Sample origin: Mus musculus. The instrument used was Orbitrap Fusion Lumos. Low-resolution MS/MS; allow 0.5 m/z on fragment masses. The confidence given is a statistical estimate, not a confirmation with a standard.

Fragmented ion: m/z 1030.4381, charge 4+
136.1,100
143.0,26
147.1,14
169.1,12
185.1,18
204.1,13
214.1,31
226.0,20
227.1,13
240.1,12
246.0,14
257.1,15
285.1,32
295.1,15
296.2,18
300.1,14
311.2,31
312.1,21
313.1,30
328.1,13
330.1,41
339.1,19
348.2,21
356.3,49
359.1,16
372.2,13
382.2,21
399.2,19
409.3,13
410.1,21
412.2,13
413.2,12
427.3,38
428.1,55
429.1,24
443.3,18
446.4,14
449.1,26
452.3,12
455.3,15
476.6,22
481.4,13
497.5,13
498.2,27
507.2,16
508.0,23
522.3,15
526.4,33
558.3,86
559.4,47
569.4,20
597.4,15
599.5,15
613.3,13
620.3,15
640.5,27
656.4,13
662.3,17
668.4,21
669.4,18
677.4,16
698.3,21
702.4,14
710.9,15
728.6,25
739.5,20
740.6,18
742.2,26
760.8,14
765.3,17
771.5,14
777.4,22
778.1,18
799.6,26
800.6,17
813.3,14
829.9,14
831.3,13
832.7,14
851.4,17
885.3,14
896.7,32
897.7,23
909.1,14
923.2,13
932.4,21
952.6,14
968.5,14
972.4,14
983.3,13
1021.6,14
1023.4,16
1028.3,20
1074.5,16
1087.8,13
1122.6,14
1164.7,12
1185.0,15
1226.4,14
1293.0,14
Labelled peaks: -
Peptide candidates: no confident match
Neutral mass: 4117.723 Da